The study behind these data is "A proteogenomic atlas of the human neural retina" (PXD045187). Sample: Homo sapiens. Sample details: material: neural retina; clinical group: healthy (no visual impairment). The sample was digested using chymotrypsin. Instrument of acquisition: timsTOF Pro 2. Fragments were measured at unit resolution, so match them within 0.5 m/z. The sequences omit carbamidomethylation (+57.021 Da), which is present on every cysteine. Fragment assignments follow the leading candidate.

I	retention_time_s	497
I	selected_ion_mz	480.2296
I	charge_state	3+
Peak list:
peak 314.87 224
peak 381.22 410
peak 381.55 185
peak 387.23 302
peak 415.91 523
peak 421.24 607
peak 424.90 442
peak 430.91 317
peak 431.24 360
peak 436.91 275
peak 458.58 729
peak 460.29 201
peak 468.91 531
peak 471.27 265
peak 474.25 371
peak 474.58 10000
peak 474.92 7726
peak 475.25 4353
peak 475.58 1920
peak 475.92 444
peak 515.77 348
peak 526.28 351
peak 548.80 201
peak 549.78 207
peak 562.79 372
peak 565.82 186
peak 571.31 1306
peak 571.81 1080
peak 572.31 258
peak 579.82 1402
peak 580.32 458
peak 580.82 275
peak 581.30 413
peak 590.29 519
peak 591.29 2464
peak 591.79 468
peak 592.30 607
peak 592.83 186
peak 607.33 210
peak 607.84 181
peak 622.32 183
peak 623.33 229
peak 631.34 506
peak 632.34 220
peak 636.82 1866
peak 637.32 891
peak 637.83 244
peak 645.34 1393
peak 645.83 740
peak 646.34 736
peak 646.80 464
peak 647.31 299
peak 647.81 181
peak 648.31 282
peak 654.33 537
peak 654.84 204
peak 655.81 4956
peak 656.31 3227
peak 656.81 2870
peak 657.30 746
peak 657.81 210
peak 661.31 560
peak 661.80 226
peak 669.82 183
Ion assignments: y5 at 637.32; y10^2 at 591.29; y11^2 +E at 655.81; b10^2 at 579.82; b11^2 +M at 645.34; p-H2O^3 at 474.58
Peptide call: KETRASERAEMM, very high, 99%
Modified residues: none; Elemental formula: C56H99N19O21S2; Monoisotopic mass: 1437.6704 Da; Share of listed intensity explained: 33%; Bonds covered: 5 of 11; From protein: Glial fibrillary acidic protein (GFAP, P14136); Residues: 63-74; Species: Homo sapiens; Cleavage: one end was not made by the enzyme